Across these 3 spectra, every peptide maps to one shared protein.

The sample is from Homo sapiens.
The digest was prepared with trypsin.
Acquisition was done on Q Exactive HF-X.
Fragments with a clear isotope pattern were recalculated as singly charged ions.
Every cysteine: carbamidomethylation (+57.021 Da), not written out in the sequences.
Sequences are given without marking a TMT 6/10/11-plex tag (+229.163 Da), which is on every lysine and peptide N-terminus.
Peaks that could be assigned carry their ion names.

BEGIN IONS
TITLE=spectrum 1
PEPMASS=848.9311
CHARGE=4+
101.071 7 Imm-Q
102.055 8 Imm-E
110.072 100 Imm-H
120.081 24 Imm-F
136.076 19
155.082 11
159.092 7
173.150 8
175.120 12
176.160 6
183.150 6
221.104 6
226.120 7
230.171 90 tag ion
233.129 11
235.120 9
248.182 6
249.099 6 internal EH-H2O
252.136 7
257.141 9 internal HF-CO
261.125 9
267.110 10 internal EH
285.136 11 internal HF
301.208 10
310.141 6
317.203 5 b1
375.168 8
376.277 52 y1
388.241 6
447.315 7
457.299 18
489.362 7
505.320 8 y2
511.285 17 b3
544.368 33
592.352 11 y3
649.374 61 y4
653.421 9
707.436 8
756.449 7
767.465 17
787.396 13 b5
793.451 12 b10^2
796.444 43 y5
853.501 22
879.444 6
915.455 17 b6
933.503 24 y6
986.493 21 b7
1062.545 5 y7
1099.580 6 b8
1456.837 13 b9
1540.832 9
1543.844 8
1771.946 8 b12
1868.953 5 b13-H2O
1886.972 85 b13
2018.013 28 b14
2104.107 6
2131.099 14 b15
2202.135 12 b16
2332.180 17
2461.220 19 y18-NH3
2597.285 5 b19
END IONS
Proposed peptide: SGHFEQAIKEGEDMIAEEHFGSEK
Certainty: 0.99
Other candidates: n/a

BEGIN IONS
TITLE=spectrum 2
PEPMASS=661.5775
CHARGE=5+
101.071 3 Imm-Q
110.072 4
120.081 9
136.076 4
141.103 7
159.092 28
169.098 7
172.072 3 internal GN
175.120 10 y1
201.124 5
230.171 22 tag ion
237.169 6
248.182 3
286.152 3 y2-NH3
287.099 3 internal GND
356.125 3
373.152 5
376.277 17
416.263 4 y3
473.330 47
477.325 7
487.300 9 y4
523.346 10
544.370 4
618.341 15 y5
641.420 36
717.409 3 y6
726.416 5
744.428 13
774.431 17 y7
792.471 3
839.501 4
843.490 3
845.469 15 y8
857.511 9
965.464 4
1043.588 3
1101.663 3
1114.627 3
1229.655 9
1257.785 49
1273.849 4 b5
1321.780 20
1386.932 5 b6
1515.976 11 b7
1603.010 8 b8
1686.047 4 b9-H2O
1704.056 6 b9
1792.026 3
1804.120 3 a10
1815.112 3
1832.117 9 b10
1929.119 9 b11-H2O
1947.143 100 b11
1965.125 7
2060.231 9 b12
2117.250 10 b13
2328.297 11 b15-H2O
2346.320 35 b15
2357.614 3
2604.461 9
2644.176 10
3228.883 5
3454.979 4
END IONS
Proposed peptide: EKTKVIESTQDLGNDLAGVMALQR
Certainty: 0.99
Other candidates: n/a

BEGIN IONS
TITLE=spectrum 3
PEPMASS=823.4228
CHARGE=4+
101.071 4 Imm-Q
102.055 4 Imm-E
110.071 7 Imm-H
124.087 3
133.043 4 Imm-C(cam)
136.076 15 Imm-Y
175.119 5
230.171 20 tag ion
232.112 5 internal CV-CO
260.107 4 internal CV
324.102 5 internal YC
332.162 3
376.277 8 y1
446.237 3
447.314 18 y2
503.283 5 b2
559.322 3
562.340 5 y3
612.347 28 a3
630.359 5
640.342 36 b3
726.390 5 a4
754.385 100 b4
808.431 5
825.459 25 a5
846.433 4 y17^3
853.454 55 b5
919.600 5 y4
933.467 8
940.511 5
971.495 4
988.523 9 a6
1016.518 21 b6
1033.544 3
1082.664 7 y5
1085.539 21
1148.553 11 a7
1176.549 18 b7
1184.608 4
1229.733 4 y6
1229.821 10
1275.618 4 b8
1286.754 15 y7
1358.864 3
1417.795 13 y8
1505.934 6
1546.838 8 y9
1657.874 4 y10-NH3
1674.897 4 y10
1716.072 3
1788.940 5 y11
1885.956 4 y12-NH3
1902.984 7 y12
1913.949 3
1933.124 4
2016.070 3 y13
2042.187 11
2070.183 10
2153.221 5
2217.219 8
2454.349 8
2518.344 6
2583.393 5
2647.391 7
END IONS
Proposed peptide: SWHNVYCVINNQEMGFYKDAK
Certainty: 0.99
Other candidates: n/a

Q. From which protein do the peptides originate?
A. Spectrin beta chain, non-erythrocytic 1 (SPTBN1, Q01082).